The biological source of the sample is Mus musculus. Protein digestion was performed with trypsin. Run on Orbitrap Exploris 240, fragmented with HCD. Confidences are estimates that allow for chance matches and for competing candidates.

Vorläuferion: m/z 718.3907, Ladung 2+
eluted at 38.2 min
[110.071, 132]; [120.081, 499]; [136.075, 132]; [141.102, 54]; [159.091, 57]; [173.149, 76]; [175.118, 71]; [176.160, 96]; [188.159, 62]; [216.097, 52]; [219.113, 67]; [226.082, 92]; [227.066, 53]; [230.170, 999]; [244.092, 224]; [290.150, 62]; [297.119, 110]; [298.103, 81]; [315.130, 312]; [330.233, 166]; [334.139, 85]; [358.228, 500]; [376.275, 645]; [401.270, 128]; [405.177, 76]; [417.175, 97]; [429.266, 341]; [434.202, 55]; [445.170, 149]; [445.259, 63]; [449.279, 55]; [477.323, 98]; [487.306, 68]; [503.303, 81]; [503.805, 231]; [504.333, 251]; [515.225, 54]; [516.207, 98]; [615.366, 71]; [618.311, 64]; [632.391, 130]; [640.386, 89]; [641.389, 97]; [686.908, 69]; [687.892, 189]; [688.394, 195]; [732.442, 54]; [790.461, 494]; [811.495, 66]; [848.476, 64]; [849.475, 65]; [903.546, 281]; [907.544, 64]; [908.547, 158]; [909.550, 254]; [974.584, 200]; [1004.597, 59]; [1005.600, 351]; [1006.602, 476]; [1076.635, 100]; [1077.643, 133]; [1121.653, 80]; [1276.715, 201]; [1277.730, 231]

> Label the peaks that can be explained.
y1 +K[+229.1629] 376.275, y2 +Q 504.333, y3 +Q 632.391, y5 +AS 790.461, y6 +L 903.546, y7 +A 974.584, y8 +F 1121.653, b2 +QD 244.092, b3 +A 315.130, y2-NH3 487.306, y3-NH3 615.366, b2-H2O 226.082, b2-NH3 227.066, b3-H2O 297.119, b3-NH3 298.103, b4-NH3 445.170, b5-H2O 515.225, b5-NH3 516.207, a2 216.097, AFA internal 290.150, DAF internal 334.139, DAFA internal 405.177, F immonium 120.081, whole tag 230.170

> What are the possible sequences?
- QDAFALASQQK[+229.1629] (very strong)

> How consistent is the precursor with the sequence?
Error -0.1 ppm vs. calculated m/z 718.3908.

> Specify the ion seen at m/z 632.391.
Ion: y3. m/z: 632.391. Corresponds to the last 3 residues (QQK), charge 1+.